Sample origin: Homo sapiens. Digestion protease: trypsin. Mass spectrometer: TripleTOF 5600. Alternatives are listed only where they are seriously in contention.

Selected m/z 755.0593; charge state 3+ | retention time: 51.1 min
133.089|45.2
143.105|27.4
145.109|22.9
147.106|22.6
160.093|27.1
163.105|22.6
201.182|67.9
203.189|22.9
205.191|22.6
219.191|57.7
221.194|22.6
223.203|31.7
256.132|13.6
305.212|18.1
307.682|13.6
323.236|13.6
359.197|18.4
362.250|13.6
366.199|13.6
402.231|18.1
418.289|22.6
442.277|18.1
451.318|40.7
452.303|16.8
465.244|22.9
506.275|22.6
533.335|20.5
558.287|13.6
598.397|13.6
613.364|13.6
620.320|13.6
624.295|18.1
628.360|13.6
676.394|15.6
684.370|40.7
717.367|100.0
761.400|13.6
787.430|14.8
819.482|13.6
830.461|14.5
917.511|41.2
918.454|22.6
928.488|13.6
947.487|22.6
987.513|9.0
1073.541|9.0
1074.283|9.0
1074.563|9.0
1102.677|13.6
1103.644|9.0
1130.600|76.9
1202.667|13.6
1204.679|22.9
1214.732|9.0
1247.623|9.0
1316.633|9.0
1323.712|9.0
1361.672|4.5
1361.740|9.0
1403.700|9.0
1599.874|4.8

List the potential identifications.
[+304.2054]-HTAM[+15.9949]VSWGGVSIPNSPFR, 0.99

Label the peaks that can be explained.
305.212 (whole tag) | 307.682 (b3²⁺) | 442.277 (b1) | 465.244 (b6-H2O²⁺) | 506.275 (y4) | 558.287 (b7-H2O²⁺) | 620.320 (y5) | 717.367 (y6) | 761.400 (b4) | 830.461 (y7) | 947.487 (b6) | 1130.600 (y11) | 1247.623 (b9) | 1403.700 (y13)

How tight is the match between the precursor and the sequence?
The m/z calculates to 755.0580, so the error is +1.7 ppm.

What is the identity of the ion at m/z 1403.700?
Ion: y13. m/z: 1403.700. Corresponds to the last 13 residues (SWGGVSIPNSPFR), charge 1+.